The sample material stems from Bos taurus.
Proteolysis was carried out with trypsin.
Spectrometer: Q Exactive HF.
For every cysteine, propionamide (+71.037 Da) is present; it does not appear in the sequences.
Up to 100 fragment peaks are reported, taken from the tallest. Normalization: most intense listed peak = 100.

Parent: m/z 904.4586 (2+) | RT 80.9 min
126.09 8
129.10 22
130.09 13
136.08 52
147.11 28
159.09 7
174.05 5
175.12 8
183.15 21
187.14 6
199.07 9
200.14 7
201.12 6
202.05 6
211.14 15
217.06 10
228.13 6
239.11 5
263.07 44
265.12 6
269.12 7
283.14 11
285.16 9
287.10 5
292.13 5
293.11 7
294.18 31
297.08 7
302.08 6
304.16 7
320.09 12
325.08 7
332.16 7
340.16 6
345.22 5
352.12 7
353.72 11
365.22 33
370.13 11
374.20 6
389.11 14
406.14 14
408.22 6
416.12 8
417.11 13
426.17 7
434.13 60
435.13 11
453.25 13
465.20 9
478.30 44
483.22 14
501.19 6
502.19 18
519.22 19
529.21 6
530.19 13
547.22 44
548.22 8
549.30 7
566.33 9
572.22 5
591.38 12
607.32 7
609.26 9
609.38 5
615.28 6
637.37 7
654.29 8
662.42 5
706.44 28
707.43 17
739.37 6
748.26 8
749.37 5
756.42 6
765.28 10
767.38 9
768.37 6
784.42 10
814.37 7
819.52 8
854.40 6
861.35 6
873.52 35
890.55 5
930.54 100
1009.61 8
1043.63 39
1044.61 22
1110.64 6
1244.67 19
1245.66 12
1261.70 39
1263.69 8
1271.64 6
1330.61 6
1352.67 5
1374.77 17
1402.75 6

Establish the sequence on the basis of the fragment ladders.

For the precursor at m/z 904.4586 in charge state 2+, the neutral mass is 1806.903 Da.

Stepping through the y ions from the C-terminus, beginning from water plus a proton (19.018):
y1 147.11: +128.09 = K
y2 294.18: +147.07 = F
y3 365.22: +71.04 = A
y4 478.30: +113.08 = L/I
y5 591.38: +113.08 = L/I
y6 662.42: +71.04 = A
y8 873.52: +211.10 = possibly N + P
y9 930.54: +57.02 = G
y10 1043.63: +113.09 = L/I
y(n) 1261.70: +218.07 = possibly A + M(+15.99), or M + S
y(n) 1374.77: +113.07 = L/I
The whole peptide (MH+) lies 433.14 above the last y ion, matching a stretch that the mass alone does not identify

b ions in order from the N-terminus, measured from a proton (1.007):
b2 263.07: +262.06 = possibly D + M(+15.99), or M + M
b3 320.09: +57.02 = G
b4 434.13: +114.04 = N
b5 547.22: +113.09 = L/I
b(n) 765.28: +218.06 = possibly A + M(+15.99), or M + S
b(n) 1330.61: +565.33 = a stretch that the mass alone does not identify

From these steps alone: [262.06 Da]GNL[218.06 Da]LG[211.10 Da]ALLAFK. L stands for leucine or isoleucine, which have the same mass.

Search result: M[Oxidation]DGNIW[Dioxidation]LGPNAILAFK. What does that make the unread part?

262.06 Da is M[Oxidation]D, whose residues add up to 262.062.
218.06 Da is W[Dioxidation], whose residues add up to 218.069.
211.10 Da is PN, whose residues add up to 211.096.
Calculated mass 1806.897 Da; observed 1806.903 Da.

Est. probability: 0.90
Fragment matches: 930.54 y9+ | 434.13 b4+ | 263.07 b2+ | 547.22 b5+ | 478.30 y4+ | 1261.70 y11+ | 1043.63 y10+ | 873.52 y8+ | 365.22 y3+ | 294.18 y2+ | 147.11 y1+ | 129.10 y1-H2O+ | 519.22 a5+ | 1244.67 y11-NH3+ | 1374.77 y12+ | 483.22 b5-CH4SO+ | 406.14 a4+ | 417.11 b4-NH3+ | 130.09 y1-NH3+ | 530.19 b5-NH3+ | 591.38 y5+ | 320.09 b3+ | 283.14 int PNA | 370.13 b4-CH4SO+ | 765.28 b6+ | 285.16 int GNI | 199.07 b2-CH4SO+ | 416.12 b4-H2O+ | 748.26 b6-NH3+ | 814.37 b7-CH4SO+ | 332.16 int IW[Dioxidation] | 269.12 int GPN | 304.16 int IW[Dioxidation]-CO | 159.09 imm W | 200.14 int NI-CO | 529.21 b5-H2O+ | 228.13 int NI | 340.16 int GPNA | 302.08 b3-H2O+ | 861.35 b7-NH3+ | 1330.61 b12+ | 287.10 int DGN | 662.42 y6+